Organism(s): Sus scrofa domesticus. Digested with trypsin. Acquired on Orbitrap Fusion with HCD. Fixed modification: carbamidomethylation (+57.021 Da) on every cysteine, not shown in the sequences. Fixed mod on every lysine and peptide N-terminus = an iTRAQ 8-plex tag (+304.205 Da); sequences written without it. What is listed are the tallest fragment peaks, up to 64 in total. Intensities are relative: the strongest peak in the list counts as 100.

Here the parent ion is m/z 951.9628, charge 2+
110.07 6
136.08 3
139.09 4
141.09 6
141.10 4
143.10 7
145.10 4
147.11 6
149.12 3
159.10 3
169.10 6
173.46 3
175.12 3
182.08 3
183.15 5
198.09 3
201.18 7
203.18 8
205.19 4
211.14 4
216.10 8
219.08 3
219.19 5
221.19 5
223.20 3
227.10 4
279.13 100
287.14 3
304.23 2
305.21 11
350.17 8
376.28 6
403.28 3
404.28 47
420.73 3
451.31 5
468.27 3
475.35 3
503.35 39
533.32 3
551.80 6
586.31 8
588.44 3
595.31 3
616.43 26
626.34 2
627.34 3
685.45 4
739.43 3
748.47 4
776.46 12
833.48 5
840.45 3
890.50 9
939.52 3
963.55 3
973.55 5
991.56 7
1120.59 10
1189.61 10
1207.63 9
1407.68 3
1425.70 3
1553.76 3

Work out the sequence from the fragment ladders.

The precursor is at m/z 951.9628, its charge is 2+, and its neutral mass is 1901.911 Da.

Reading from the C-terminal end, the y series starts at water plus a proton (19.018):
y1 182.08: +163.06 = Y
y2 279.13: +97.05 = P
y3 350.17: +71.04 = A
How far from the last y ion to MH+? 1552.75 = an open gap

Here is the b series, read from the N-terminus and starting from a proton (1.007):
b1 404.28: +403.27 = V with the terminal +304.21
b2 503.35: +99.07 = V
b3 616.43: +113.08 = L/I
b4 776.46: +160.03 = C(+57.02)
b5 833.48: +57.02 = G
b6 890.50: +57.02 = G
b7 991.56: +101.06 = T
b8 1120.59: +129.03 = E
b9 1207.63: +87.04 = S
b11 1425.70: +218.07 = tentatively A + M(+15.99), or M + S, order unknown
b12 1553.76: +128.06 = Q
From the last b ion up to MH+ less water: 331.15 = an open gap

These singly charged ions give only part of the sequence: VVLCGGTES[218.07]QAPY. Read L as L or I.

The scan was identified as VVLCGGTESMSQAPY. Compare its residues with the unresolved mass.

Gap 218.07 -> MS (218.073)
Calculated mass 1901.917 Da; observed 1901.911 Da.

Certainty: 99%
Peak labels:
136.08  Y immonium
141.10  int(AP-CO)
169.10  int(AP)
182.08  y1
198.09  int(SQ-H2O)
216.10  int(SQ)
219.08  int(SM)
279.13  y2
287.14  int(SQA)
350.17  y3
376.28  a1
404.28  b1
475.35  a2
503.35  b2
588.44  a3
616.43  b3
748.47  a4
776.46  b4
833.48  b5
890.50  b6
973.55  b7-H2O
991.56  b7
1120.59  b8
1189.61  b9-H2O
1207.63  b9
1407.68  b11-H2O
1425.70  b11
1553.76  b12